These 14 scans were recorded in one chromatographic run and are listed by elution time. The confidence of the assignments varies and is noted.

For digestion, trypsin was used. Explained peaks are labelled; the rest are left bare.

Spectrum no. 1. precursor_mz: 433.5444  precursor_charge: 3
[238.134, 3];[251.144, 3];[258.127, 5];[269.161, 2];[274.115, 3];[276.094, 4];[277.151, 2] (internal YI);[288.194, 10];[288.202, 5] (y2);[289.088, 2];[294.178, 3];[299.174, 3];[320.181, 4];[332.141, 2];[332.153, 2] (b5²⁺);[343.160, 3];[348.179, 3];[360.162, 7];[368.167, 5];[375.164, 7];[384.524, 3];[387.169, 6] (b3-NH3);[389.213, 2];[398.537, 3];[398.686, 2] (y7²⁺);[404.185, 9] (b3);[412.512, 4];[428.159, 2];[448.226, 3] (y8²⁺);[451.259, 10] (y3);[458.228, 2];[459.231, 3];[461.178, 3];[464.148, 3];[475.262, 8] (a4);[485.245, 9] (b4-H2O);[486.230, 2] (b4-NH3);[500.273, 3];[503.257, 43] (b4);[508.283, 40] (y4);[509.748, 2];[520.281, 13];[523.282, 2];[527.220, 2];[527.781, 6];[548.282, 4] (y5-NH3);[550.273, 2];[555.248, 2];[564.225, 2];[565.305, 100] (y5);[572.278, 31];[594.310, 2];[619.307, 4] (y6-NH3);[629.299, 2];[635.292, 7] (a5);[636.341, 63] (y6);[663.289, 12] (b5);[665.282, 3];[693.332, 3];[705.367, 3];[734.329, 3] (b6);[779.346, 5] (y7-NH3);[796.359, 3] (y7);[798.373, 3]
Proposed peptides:
1) [+43.0058]-KTMVC[+57.0215]AGGYIR, probability 80%

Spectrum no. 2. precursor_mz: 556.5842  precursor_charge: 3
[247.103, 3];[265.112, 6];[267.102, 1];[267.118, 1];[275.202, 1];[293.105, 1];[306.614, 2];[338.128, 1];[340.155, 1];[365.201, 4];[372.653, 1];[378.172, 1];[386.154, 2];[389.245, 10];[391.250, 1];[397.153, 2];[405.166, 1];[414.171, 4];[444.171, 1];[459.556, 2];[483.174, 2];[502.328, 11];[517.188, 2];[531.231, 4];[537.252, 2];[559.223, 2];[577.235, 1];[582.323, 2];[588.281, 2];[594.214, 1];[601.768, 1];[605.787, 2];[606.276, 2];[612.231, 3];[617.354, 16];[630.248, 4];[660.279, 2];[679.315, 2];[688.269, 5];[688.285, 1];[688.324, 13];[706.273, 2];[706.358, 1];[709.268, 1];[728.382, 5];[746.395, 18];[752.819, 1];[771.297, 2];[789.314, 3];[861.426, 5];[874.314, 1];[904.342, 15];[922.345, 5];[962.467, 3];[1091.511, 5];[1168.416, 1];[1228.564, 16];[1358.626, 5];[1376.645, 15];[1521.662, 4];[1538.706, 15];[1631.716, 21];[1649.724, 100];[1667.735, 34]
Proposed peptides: no reliable match

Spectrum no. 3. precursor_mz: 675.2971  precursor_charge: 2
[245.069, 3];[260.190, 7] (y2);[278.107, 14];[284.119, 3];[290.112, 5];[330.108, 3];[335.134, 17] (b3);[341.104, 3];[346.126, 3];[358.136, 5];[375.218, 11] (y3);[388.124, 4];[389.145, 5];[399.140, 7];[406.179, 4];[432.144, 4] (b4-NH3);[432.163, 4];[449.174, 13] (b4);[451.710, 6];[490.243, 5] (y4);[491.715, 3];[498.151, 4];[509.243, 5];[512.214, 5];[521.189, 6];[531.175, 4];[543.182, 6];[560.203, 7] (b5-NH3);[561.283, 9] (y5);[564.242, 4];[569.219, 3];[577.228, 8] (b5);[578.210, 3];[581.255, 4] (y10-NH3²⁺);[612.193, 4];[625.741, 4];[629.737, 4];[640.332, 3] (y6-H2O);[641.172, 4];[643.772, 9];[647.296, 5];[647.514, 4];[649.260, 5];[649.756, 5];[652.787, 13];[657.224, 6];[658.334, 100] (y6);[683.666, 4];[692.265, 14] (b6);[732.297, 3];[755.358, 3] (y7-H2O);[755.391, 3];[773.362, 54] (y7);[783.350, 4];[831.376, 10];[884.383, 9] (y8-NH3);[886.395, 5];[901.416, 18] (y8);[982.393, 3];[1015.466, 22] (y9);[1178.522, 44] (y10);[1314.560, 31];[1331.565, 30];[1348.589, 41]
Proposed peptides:
1) GNYNQDPADDLK, probability 99%
Molecular formula: C56H84N16O23 | Calculated mass: 1348.5895 Da | Explained intensity: 53% | Source protein: IgGFc-binding protein (FCGBP, Q9Y6R7) | Order taken from the database: G1-N2, L11-K12

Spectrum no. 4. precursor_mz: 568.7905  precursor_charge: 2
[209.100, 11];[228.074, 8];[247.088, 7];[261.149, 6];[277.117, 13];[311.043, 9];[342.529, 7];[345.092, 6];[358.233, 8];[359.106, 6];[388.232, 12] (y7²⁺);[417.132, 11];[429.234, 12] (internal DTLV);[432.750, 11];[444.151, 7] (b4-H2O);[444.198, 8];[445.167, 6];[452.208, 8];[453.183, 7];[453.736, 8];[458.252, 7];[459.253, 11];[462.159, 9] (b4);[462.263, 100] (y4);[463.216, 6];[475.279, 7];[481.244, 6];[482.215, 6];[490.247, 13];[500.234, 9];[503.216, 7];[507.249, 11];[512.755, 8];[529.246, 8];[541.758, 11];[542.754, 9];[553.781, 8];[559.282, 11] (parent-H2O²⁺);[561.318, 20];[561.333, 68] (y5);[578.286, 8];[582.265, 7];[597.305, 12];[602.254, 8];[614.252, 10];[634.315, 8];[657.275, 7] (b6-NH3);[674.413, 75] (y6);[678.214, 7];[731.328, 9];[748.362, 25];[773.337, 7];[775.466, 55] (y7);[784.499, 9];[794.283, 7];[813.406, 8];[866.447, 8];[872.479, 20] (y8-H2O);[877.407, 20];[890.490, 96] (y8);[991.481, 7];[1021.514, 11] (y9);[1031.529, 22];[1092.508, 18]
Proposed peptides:
1) NMDTLVSTVR via the M+1 peak, probability 99%
Molecular formula: C46H82N14O17S | Calculated mass: 1134.5703 Da | Explained intensity: 50% | Order taken from the database: S7-R10

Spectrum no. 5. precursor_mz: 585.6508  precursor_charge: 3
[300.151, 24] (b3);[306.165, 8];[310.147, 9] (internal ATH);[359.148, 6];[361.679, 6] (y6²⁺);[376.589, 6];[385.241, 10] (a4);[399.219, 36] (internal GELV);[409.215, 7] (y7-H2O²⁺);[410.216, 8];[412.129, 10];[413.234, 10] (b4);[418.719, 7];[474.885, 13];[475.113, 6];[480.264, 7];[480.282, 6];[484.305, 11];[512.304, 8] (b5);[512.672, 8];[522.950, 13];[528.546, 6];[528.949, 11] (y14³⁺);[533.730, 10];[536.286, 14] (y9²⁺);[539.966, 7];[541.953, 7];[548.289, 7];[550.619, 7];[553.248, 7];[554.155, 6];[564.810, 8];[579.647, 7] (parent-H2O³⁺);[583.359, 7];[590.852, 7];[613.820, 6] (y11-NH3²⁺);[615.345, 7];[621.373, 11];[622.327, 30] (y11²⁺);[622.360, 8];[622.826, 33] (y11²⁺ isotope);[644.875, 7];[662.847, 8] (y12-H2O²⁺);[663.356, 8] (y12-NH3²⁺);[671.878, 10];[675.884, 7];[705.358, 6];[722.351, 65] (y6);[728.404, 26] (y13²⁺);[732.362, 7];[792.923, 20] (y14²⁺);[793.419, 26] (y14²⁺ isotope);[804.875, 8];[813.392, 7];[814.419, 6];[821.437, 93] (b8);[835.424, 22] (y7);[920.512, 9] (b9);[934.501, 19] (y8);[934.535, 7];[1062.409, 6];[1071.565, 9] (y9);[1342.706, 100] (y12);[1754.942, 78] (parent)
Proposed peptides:
1) LGELVATHVIPRPHTD, probability 99%
Molecular formula: C78H127N23O23 | Calculated mass: 1753.9475 Da | Explained intensity: 71% | Order taken from the database: L1-G2, A6-T7, P11-D16

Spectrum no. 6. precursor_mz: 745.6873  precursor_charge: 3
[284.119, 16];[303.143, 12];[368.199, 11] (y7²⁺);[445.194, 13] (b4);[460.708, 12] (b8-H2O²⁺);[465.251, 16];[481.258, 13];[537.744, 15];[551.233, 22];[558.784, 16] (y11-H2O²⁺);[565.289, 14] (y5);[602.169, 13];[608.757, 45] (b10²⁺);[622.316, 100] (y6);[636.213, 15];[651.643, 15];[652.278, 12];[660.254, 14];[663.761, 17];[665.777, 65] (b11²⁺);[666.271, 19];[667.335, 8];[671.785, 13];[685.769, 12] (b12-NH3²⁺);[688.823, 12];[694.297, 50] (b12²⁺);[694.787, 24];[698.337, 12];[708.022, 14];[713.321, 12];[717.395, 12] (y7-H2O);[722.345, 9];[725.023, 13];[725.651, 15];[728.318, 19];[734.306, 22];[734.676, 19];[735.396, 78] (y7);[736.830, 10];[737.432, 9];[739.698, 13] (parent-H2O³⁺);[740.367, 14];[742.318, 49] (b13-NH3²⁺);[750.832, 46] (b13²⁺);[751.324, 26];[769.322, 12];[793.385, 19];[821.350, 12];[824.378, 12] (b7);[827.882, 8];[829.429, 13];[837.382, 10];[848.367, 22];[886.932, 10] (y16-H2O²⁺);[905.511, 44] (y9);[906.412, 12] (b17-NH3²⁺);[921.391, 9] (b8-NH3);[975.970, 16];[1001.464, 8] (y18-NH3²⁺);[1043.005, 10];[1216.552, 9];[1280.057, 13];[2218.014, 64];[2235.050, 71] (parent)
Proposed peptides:
1) TDVEHIENYDNGIIGTGPYK, probability 90%
Molecular formula: C98H147N25O35 | Calculated mass: 2234.0491 Da | Explained intensity: 51% | Order taken from the database: T1-E4, H5-E7, N8-D10, T16-K20

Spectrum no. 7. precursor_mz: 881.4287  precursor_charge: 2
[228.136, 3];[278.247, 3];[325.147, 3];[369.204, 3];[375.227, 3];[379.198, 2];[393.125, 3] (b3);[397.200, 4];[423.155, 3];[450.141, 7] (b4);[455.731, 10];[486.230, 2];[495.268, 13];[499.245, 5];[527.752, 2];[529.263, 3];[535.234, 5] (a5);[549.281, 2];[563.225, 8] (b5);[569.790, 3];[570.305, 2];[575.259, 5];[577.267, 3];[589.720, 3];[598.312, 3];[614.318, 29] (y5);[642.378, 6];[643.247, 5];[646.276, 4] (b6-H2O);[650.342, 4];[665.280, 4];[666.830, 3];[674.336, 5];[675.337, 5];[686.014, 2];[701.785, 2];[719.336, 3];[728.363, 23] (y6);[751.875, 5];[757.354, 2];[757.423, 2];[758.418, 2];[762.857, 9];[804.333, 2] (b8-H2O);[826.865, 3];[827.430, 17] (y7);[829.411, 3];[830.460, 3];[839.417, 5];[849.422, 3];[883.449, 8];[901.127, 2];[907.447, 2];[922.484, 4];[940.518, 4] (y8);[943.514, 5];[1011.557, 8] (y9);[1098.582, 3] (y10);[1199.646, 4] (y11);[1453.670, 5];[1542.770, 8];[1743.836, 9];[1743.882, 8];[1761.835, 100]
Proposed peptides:
1) M[+15.9949]MNGLTSAIVNPNDLR, probability 65%
2) MM[+15.9949]NGLTSAIVNPNDLR, probability 30%
Positional isomers that this scan does not fully resolve.

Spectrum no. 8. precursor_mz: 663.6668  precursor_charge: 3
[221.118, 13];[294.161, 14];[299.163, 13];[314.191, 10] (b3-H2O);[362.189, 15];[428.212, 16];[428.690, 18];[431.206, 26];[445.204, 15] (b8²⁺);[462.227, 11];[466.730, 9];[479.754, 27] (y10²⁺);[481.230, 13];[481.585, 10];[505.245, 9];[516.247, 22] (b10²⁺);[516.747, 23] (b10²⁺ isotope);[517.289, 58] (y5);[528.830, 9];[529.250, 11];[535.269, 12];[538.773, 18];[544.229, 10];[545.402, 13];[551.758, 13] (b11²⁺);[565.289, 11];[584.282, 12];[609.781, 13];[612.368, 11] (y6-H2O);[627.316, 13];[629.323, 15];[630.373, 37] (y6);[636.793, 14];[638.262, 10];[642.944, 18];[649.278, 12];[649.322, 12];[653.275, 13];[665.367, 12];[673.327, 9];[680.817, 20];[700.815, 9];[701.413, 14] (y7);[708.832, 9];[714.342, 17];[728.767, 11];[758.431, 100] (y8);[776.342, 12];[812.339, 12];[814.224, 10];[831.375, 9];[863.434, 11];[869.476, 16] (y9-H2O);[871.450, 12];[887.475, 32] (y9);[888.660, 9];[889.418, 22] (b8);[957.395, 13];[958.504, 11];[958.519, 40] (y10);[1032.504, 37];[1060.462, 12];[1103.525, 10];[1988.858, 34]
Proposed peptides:
1) FLAGHESFAAAEGAIGIAEK, probability 90%
Molecular formula: C90H137N23O28 | Calculated mass: 1988.0003 Da | Explained intensity: 40% | Order taken from the database: F1-F8, G16-K20

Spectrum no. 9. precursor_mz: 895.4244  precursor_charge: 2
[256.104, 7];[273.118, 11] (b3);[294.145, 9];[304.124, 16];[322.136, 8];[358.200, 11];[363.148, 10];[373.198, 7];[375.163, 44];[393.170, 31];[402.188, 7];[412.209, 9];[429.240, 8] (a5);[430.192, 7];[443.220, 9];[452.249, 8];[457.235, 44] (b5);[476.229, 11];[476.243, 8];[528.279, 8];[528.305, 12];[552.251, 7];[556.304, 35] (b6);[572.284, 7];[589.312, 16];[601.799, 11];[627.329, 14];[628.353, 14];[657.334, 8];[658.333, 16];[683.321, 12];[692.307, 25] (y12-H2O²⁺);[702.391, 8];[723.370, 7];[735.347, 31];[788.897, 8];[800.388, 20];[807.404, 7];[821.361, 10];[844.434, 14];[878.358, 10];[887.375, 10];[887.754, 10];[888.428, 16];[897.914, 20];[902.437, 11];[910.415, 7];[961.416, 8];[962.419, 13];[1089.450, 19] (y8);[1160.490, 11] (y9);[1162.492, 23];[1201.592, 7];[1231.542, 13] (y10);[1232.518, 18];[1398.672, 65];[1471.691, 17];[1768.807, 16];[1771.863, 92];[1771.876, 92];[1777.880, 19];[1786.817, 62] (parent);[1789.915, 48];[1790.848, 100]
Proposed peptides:
1) GTNIAVAAENMYFEEK via the M+3 peak, probability 45%

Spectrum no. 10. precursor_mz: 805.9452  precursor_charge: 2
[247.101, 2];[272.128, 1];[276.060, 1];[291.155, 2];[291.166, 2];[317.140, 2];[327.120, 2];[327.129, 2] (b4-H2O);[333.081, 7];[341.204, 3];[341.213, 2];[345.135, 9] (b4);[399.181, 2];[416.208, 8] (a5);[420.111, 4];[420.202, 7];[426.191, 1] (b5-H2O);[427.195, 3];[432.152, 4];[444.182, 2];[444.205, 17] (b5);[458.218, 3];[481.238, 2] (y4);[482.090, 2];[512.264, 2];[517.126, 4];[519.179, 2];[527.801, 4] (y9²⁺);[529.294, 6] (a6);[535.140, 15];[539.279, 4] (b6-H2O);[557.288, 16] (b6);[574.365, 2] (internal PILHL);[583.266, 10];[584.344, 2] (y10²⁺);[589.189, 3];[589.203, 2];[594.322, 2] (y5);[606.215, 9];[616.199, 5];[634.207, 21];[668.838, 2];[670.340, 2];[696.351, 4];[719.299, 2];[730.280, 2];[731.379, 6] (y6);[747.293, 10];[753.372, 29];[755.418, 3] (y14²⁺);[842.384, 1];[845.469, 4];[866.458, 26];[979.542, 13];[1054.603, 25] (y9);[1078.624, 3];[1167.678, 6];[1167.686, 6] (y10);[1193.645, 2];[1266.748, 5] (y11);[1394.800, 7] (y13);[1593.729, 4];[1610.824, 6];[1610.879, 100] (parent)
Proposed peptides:
1) TDGAVLPILHLNGYK, probability 99%
Molecular formula: C74H119N19O21 | Calculated mass: 1609.8828 Da | Explained intensity: 49% | Order taken from the database: G3-A4, P7-L9, N12-K15

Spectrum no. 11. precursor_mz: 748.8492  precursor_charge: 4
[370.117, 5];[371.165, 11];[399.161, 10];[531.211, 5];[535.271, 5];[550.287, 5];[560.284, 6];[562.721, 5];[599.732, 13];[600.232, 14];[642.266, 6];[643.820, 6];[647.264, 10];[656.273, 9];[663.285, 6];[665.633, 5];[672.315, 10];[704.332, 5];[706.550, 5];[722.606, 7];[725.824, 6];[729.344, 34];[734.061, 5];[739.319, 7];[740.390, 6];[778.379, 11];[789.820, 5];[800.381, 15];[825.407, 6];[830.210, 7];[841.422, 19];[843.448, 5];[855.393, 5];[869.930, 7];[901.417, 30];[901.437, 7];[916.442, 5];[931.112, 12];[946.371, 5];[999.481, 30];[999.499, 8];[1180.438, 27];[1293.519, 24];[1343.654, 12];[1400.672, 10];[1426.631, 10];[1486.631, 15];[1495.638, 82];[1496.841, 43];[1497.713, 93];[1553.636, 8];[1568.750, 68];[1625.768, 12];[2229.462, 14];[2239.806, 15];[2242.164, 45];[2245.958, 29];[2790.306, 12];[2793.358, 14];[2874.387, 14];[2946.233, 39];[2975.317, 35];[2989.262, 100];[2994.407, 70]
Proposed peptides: no reliable match

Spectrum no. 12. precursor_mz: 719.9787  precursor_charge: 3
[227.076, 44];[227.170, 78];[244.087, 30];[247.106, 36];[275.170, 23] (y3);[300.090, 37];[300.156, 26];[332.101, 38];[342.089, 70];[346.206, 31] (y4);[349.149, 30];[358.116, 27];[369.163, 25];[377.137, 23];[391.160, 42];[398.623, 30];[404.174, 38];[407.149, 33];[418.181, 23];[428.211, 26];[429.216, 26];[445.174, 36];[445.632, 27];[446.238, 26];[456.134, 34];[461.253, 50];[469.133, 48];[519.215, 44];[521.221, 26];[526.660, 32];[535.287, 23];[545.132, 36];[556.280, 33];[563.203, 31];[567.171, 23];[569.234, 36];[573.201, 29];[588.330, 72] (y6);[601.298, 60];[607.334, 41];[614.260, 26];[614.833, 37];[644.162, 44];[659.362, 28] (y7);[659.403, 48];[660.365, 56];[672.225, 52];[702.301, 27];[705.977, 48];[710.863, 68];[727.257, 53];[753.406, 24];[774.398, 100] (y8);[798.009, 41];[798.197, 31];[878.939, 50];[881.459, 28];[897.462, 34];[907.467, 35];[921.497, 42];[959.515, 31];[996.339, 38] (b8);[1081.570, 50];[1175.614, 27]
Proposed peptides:
1) YC[+57.0215]ENDNEAFGAIDAIEAAGK, probability 90%
Molecular formula: C91H136N24O35S | Calculated mass: 2156.9321 Da | Explained intensity: 12% | Order taken from the database: Y1-A8, F9-I12, I15-E16, A18-K20

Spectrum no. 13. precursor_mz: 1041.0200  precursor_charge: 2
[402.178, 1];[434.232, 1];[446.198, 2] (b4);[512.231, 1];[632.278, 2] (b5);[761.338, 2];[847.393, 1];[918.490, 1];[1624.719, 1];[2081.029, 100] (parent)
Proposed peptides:
1) YPANWQGLSFETLDAIQK, probability 50%

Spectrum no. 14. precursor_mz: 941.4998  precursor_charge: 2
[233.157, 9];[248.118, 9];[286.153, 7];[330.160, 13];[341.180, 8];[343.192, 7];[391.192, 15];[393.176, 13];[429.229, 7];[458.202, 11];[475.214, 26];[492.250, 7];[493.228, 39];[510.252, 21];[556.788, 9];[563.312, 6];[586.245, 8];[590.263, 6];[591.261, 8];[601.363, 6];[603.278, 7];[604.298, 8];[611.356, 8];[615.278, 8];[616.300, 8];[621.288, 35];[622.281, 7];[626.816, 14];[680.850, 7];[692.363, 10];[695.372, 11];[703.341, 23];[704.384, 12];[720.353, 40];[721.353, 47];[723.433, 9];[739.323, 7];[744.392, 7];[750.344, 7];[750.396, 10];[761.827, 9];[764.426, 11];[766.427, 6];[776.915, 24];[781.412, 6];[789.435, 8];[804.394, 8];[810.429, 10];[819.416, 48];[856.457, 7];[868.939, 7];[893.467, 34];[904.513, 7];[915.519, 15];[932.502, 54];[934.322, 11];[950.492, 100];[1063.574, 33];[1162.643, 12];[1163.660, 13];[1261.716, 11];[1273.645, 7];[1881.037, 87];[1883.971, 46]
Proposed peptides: no peptide assigned